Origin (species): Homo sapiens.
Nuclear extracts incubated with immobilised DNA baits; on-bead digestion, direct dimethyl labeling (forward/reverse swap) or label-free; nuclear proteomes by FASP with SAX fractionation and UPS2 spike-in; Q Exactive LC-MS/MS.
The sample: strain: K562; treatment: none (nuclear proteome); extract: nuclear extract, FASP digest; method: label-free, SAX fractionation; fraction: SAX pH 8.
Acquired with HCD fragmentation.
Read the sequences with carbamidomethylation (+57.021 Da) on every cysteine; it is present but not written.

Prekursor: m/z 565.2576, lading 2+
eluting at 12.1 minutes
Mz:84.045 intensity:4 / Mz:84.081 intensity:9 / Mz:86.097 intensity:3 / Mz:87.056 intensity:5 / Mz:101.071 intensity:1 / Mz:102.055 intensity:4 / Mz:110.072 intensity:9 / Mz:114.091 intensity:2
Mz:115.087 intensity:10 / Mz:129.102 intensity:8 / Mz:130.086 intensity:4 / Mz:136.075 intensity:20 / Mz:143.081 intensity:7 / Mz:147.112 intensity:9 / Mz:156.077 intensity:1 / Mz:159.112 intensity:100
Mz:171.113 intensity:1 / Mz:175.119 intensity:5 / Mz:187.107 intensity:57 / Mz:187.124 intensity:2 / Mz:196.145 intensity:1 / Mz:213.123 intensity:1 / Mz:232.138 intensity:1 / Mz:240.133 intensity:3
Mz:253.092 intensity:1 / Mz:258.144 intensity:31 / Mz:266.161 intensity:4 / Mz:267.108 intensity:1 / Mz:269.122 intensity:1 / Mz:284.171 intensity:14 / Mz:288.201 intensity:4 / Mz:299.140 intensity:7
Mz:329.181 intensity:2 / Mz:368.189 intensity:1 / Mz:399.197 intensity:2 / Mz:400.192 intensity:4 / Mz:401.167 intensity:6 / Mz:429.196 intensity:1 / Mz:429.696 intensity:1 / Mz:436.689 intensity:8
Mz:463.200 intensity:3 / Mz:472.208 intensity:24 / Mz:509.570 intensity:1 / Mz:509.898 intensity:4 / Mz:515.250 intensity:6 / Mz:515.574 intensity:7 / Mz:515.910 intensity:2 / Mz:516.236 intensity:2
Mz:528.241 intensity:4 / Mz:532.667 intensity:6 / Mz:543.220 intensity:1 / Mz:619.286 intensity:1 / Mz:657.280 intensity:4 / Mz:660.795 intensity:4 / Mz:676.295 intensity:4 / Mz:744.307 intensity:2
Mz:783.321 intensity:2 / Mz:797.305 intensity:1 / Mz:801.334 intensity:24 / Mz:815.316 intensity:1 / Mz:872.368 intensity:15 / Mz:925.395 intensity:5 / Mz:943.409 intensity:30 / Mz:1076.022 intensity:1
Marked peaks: y1 147.11, y2 284.17, y3 399.20, y4 528.24, y5 657.28, y6 744.31, y7 801.33, y7^2+ 401.17, y8 872.37, y8^2+ 436.69, y9 943.41, y9^2+ 472.21, b2 187.11, b3 258.14, b4 329.18, y1-18 129.10, y1-17 130.09, y2-18 266.16, y7-18 783.32, y9-18 925.40, y9-18^2+ 463.20, b3-18 240.13, b5-18 368.19, a2 159.11, internal-AA-28 115.09, internal-AA 143.08, internal-VA 171.11, internal-DH 253.09, imm(E-18) 84.05, imm(K-17) 84.08, imm(E) 102.06, imm(H) 110.07
Hits:
1. SVAAGSEEDHK - 0.99
Modified residues: none
Calculated monoisotopic mass: 1128.5047 Da
Mass error: -3.6 ppm
Matched intensity: 79%
Source protein: DNA-directed RNA polymerase I subunit RPA49 (POLR1E, Q9GZS1)
Location: 385-395
Measured neutral mass: 1128.501 Da
Order taken from the database: S1-V2